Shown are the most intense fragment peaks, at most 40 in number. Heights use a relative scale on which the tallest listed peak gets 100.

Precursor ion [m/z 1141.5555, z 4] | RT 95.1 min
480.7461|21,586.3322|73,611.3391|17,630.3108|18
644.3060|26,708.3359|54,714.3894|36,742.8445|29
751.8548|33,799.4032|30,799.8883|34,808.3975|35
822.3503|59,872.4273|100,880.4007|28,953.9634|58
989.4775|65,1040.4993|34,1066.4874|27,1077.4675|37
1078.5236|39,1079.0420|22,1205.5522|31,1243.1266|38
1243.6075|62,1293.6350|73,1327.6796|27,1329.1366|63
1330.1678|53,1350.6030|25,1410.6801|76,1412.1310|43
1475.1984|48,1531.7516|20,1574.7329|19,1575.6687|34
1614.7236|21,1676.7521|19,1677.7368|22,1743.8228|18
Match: SDRYYHGPTPIQSLQYATSQDIINSFQSIRQEMEAYTPK - probable
PTMs: none; Molecular formula: C201H304N54O66S; Calculated monoisotopic mass: 4562.1812 Da; Intensity explained: 53%; Bond coverage: 10 of 38; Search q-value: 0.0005; Taxon: Mus musculus; Neutral mass: 4562.193 Da
Explained peaks:
644.3060 b11^2
708.3359 b12^2
742.8445 b13-H2O^2
751.8548 b13^2
799.4032 b14-H2O^2
799.8883 b14-NH3^2
808.3975 b14^2
822.3503 b6
872.4273 b15^2
953.9634 b16^2
989.4775 b17^2
1077.4675 b9
1243.1266 y21^2
1293.6350 y22^2
1329.1366 y23^2
1410.6801 y24^2
1743.8228 b15

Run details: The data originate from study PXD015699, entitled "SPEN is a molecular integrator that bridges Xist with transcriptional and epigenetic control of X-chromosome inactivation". Organism: Mus musculus. The sample was digested using trypsin. Setup: Q Exactive HF-X, HCD.